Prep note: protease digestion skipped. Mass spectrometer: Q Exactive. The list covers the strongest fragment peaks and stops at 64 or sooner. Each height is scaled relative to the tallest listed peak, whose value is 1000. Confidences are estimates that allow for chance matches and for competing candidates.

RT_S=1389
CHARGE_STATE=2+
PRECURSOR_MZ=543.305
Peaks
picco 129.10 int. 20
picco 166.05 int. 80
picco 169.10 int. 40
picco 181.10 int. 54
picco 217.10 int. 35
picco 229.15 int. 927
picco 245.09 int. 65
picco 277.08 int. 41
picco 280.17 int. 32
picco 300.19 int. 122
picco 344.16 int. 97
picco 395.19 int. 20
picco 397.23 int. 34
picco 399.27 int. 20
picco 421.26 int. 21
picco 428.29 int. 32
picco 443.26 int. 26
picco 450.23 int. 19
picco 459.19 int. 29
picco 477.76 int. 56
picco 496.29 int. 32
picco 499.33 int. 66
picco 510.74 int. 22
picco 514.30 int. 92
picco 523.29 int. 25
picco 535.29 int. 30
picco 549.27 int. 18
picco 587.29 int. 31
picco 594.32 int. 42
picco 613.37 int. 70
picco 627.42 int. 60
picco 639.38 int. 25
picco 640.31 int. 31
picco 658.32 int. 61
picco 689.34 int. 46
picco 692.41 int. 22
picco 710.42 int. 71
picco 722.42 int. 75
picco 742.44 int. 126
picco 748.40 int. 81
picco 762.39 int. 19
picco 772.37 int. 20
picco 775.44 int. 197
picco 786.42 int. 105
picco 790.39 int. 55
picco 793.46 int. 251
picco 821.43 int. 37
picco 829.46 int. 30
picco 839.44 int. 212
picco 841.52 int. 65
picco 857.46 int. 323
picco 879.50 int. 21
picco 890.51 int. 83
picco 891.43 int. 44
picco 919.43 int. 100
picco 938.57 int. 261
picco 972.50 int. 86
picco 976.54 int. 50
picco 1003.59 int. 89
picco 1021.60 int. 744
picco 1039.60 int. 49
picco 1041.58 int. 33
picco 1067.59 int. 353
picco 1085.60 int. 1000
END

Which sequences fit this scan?
1) M[Oxidation]PVDKAKAPL [0.99]

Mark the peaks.
- b2-CH4SO, 181.10
- a2, 217.10
- y2, 229.15
- b2, 245.09
- b3-CH4SO, 280.17
- y3, 300.19
- b3, 344.16
- b4-CH4SO, 395.19
- internal KAKA, 399.27
- y8(2+), 421.26
- y4, 428.29
- internal DKAK, 443.26
- b4, 459.19
- b9(2+), 477.76
- y5, 499.33
- b5-CH4SO, 523.29
- b5, 587.29
- b6-CH4SO, 594.32
- y6, 627.42
- internal PVDKAK, 639.38
- b6-H2O, 640.31
- b6, 658.32
- b7-CH4SO, 722.42
- y7, 742.44
- b7, 786.42
- b8-CH4SO, 793.46
- a8, 829.46
- b8-H2O, 839.44
- y8, 841.52
- b8, 857.46
- b9-CH4SO, 890.51
- y9, 938.57
- prec, 1085.60

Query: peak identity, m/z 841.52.
That peak, m/z 841.52, is y8: the last 8 residues (VDKAKAPL), charge 1+.

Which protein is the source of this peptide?
Scaffold protein ILK (ILK, Q13418), residues 135 to 144.